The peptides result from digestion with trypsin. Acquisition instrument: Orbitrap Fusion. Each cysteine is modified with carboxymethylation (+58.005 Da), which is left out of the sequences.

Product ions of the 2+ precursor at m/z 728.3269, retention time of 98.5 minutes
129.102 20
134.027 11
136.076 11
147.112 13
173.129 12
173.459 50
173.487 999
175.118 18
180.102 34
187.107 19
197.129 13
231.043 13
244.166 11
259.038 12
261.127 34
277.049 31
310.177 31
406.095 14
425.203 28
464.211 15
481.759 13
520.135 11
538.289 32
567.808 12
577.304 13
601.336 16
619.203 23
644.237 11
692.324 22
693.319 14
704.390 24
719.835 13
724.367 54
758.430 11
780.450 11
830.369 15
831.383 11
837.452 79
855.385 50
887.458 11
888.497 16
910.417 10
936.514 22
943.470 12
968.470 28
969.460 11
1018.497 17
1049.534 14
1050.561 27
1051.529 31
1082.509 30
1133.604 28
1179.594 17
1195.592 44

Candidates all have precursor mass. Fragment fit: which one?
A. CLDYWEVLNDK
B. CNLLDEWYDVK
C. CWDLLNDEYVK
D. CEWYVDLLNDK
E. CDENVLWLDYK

E
Totals of matched b and y ions: 1 for A, 1 for B, 2 for C, 1 for D and 12 for E.

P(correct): 0.99
Matched peaks: 147.112: y1, 310.177: y2, 425.203: y3, 538.289: y4, 724.367: y5, 837.452: y6, 936.514: y7, 1050.561: y8, 277.049: b2, 406.095: b3, 520.135: b4, 619.203: b5, 129.102: y1-H2O, 259.038: b2-H2O, 134.027: a1, 136.076: Y immonium